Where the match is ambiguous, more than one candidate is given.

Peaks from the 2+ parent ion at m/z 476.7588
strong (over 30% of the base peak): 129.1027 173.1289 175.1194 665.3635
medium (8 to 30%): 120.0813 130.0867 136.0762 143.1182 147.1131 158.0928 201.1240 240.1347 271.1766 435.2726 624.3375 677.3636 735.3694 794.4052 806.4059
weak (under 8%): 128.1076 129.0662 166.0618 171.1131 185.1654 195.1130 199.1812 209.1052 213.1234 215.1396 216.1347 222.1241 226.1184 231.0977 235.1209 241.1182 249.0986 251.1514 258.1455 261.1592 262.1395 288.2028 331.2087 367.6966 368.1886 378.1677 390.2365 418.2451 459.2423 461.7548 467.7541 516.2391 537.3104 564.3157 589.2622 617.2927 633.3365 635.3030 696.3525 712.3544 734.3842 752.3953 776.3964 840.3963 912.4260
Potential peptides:
#1 SIQSFKDK (99%)
Modifications: none
Molecular formula: C42H69N11O14
Theoretical neutral mass: 951.5025 Da
Mass error: +0.5 ppm
Explained intensity: 47%
Bonds covered: 5 of 7
Protein's organism: Homo sapiens
Fragment matches:
* 120.0813 = immonium F
* 129.1027 = y1-18
* 130.0867 = y1-17
* 147.1131 = y1
* 173.1289 = a2
* 201.1240 = b2
* 262.1395 = y2
* 367.6966 = y6-18^2
* 368.1886 = y6-17^2
* 390.2365 = y3
* 467.7541 = prec-18^2
* 624.3375 = y5
* 734.3842 = y6-18
* 735.3694 = y6-17
* 752.3953 = y6
* 806.4059 = b7

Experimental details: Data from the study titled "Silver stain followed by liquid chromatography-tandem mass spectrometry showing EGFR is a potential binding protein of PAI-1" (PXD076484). The sample material stems from Homo sapiens. The sample: strain: Panc-1; material: pancreatic ductal adenocarcinoma cells; treatment: pull-down with bait Flag-PAI-1; extract: anti-Flag immunoprecipitate. The digesting enzyme was trypsin. MS instrument: Q Exactive Plus | fragmentation: HCD.